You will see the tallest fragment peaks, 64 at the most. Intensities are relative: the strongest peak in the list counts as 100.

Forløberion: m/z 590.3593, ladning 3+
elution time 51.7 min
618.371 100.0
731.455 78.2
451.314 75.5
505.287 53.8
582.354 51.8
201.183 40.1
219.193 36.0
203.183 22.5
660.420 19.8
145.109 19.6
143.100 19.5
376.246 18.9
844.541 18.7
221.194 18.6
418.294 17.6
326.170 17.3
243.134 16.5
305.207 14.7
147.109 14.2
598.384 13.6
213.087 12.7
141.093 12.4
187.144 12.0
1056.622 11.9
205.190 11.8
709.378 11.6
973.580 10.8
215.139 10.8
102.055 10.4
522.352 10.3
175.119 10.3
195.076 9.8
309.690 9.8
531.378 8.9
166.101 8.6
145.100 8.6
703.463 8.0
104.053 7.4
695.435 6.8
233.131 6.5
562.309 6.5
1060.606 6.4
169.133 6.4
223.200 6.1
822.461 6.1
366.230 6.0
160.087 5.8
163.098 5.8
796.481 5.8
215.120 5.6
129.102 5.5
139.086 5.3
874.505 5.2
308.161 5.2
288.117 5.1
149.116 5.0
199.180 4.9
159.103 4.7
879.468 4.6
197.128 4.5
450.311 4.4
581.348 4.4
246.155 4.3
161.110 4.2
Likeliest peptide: [iTRAQ8plex]-AELILETLMK[iTRAQ8plex]
Certainty: secure
Chemical formula: C66[13C]14H141N17[15N]2O22S; Monoisotopic mass: 1768.0630 Da; Mass error: -3.9 ppm; Intensity explained: 52%; Backbone bonds with an ion: 9 of 9; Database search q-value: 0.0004; From protein: Lipopolysaccharide biosynthesis (MAE_37160, B0JNV8); Organism: Microcystis aeruginosa; Measured neutral mass: 1768.056 Da; Residues the ladder does not order: none
Fragment ions:
618.371 100.0 "b3"
731.455 78.2 "b4"
451.314 75.5 "y1"
505.287 53.8 "b2"
582.354 51.8 "y2"
201.183 40.1 "none"
219.193 36.0 "none"
203.183 22.5 "none"
660.420 19.8 "none"
145.109 19.6 "none"
143.100 19.5 "none"
376.246 18.9 "b1"
844.541 18.7 "b5"
221.194 18.6 "none"
418.294 17.6 "none"
326.170 17.3 "none"
243.134 16.5 "EL internal"
305.207 14.7 "whole tag"
147.109 14.2 "none"
598.384 13.6 "none"
213.087 12.7 "none"
141.093 12.4 "none"
187.144 12.0 "TL-CO internal"
1056.622 11.9 "b7-H2O"
205.190 11.8 "none"
709.378 11.6 "none"
973.580 10.8 "b6"
215.139 10.8 "TL internal"
102.055 10.4 "E immonium"
522.352 10.3 "none"
175.119 10.3 "none"
195.076 9.8 "none"
309.690 9.8 "none"
531.378 8.9 "none"
166.101 8.6 "none"
145.100 8.6 "none"
703.463 8.0 "a4"
104.053 7.4 "M immonium"
695.435 6.8 "y3"
233.131 6.5 "none"
562.309 6.5 "none"
1060.606 6.4 "none"
169.133 6.4 "none"
223.200 6.1 "none"
822.461 6.1 "none"
366.230 6.0 "none"
160.087 5.8 "none"
163.098 5.8 "none"
796.481 5.8 "y4"
215.120 5.6 "none"
129.102 5.5 "none"
139.086 5.3 "none"
874.505 5.2 "none"
308.161 5.2 "none"
288.117 5.1 "none"
149.116 5.0 "none"
199.180 4.9 "none"
159.103 4.7 "none"
879.468 4.6 "none"
197.128 4.5 "TL-H2O internal"
450.311 4.4 "none"
581.348 4.4 "none"
246.155 4.3 "none"
161.110 4.2 "none"

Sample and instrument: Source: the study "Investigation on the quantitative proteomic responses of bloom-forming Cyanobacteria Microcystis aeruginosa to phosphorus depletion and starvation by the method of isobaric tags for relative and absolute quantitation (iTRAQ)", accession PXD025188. Organism of origin: Microcystis aeruginosa. Experimental condition: strain: FACHB-905; material: cells; medium: BG-11 with varied phosphorus; time: 7 days; mixed conditions: phosphorus 5.4 mg/L (2 replicates), 0.054 mg/L (3 replicates), 0 mg/L (3 replicates); fraction: SCX fraction 5. Digestion was done with trypsin. The mass spectrometer used was Q Exactive HF, with HCD as the fragmentation method.